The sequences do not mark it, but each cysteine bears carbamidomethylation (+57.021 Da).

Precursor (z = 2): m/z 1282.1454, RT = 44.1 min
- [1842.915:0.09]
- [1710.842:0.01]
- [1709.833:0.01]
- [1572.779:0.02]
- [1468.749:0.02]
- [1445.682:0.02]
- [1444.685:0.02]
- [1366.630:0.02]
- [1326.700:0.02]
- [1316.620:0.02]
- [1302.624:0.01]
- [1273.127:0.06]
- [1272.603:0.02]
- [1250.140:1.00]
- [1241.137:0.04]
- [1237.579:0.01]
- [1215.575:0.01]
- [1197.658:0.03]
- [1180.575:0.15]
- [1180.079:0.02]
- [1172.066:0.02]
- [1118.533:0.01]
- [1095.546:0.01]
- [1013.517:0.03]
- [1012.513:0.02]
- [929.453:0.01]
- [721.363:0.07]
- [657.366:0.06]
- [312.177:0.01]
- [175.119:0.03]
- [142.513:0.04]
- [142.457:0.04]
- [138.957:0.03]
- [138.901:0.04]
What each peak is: y(1) = 175.119; y(6)-CH4SO = 657.366; y(6) = 721.363; b(20)++ = 1095.546; b(11) = 1197.658; y(11) = 1237.579; prec-CH4SO++ = 1250.140; prec-H2O++ = 1273.127; y(12)-CH4SO = 1302.624; b(12) = 1326.700; y(12) = 1366.630; b(17) = 1842.915
Likeliest peptide: LLISLSQGNRDESTNVDM(+15.99)SLAQR
Confidence: 0.60
Next best: other - 0.40

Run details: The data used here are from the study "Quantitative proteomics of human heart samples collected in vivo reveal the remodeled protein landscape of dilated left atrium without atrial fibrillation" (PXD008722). Organism: Homo sapiens. Recorded for this sample: material: right atrium biopsy; clinical group: mitral valve regurgitation; fraction: 4. Peptides were generated by digestion with trypsin. For these measurements the instrument was Q Exactive and fragmentation was done by HCD.